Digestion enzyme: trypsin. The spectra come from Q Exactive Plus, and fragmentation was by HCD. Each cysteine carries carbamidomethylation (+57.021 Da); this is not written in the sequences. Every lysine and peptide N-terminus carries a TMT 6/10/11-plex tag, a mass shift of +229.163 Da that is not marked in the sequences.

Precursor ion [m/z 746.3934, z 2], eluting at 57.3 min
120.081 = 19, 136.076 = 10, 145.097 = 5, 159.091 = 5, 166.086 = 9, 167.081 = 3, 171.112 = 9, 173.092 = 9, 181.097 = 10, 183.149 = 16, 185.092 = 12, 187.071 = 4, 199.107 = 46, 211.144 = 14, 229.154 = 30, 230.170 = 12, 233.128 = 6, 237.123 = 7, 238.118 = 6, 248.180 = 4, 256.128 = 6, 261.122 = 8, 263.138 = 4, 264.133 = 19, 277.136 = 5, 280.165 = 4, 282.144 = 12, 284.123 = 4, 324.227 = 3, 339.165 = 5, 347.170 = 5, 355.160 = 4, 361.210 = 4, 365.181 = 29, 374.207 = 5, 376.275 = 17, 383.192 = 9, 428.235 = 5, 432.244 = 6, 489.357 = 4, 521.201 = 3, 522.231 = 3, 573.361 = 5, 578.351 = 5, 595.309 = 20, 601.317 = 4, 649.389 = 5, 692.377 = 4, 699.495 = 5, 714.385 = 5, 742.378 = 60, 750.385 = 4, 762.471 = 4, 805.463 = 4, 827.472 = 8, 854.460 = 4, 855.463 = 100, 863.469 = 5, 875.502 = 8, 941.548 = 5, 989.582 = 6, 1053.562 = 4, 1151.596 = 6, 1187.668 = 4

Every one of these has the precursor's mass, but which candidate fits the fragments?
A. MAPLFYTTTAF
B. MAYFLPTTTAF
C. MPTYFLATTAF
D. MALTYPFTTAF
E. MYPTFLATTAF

Option B, MAYFLPTTTAF.

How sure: near certain
Annotation: 855.463 [b5+] | 742.378 [b4+] | 595.309 [b3+] | 120.081 [F immonium] | 230.170 [tag ion] | 136.076 [Y immonium] | 166.086 [y1+] | 827.472 [a5+] | 237.123 [y2+] | 432.244 [b2+] | 714.385 [a4+] | 1053.562 [b7+] | 361.210 [b1+]